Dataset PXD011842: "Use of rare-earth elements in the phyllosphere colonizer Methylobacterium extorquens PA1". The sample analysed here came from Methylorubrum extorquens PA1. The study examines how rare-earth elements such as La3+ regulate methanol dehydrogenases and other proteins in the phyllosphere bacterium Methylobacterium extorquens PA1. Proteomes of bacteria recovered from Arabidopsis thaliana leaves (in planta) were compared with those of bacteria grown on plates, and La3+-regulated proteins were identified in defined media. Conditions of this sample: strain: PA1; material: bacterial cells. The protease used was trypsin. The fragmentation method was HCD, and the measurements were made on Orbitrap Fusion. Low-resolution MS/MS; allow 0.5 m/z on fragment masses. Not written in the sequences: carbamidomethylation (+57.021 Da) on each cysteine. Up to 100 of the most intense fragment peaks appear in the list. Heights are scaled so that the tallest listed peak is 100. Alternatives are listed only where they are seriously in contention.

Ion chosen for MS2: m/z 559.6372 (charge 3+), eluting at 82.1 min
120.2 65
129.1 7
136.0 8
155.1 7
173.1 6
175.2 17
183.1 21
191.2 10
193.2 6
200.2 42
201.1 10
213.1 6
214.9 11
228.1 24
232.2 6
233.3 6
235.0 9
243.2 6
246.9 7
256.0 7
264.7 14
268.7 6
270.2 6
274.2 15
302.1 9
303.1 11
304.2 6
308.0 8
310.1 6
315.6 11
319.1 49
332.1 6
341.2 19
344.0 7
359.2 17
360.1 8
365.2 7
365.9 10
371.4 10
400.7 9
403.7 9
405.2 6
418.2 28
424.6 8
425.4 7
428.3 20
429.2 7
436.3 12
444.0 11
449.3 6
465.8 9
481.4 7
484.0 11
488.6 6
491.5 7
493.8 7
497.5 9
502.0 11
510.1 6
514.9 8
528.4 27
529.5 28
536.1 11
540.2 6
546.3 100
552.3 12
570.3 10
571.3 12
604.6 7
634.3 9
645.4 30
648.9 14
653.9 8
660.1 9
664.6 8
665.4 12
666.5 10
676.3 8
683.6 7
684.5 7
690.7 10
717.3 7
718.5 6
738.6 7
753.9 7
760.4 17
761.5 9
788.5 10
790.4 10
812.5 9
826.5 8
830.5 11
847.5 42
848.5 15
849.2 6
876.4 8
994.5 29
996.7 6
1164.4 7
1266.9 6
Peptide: NLLATGLFSDVQVSGR
Posterior probability: 99%
PTMs: none | Order taken from the database: N1-L2, A4-G6
Peak identities: y1 175.2 | y2 232.2 | y3 319.1 | y4 418.2 | y5 546.3 | y6 645.4 | y7 760.4 | y8 847.5 | y9 994.5 | b2 228.1 | b3 341.2 | b6 570.3 | b8 830.5 | y3-NH3 302.1 | b6-H2O 552.3 | b7-H2O 665.4 | a2 200.2 | F immonium 120.2 | y7 isotope 761.5 | y8 isotope 848.5